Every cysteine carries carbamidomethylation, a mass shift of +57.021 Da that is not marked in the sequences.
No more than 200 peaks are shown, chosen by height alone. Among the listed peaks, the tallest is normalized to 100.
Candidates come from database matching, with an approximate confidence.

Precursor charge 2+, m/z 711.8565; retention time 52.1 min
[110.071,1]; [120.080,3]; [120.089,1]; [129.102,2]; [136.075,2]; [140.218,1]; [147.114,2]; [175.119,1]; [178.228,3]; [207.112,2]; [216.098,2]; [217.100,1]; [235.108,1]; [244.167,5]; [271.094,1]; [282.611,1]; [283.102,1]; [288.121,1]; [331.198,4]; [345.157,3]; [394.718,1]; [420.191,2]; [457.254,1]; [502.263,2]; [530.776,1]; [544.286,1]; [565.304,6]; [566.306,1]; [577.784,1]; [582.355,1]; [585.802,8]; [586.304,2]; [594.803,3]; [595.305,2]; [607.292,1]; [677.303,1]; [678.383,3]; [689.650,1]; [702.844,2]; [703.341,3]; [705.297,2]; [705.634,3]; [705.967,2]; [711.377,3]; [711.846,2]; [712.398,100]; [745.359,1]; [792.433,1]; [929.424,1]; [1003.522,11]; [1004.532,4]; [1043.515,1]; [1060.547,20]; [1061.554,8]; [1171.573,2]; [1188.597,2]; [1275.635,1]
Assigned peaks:
mz,ion
1060.547,y10
1003.522,y9
1061.554,y10 M+1
585.802,y11-H2O²⁺
565.304,y5
244.167,y2
1004.532,y9 M+1
331.198,y3
120.080,imm(F)
594.803,y11²⁺
678.383,y6
345.157,b3-H2O
703.341,p-NH3²⁺
502.263,y9²⁺
595.305,y11²⁺ M+1
586.304,y11-H2O²⁺ M+1
420.191,b4
1171.573,y11-NH3
129.102,y1-H2O
702.844,p-H2O²⁺
207.112,a2
216.098,SQ internal
1188.597,y11
147.114,y1
792.433,y7
1043.515,y10-NH3
1275.635,y12
530.776,y10²⁺
566.306,y5 M+1
235.108,b2
Best match: FSQGPNNISFSPK (confidence 99%)
Mods: none
Chemical formula: C64H95N17O20
Calculated monoisotopic mass: 1421.6939 Da
Explained intensity: 44%
Backbone bonds with an ion: 10 of 12
Protein's organism: Mus musculus
Precursor neutral mass: 1421.698 Da
Order taken from the database: P5-N6, S9-F10

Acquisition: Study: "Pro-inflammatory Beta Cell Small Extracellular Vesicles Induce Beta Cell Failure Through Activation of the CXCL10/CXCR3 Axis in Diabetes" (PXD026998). Sample organism: Mus musculus. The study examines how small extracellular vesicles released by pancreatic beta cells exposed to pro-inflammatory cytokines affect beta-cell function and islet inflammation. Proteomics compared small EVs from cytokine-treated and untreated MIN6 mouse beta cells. The sample: strain: MIN6; material: small extracellular vesicles from beta cells. The proteins had been digested by trypsin. MS instrument: Orbitrap Fusion Lumos | fragmentation: HCD.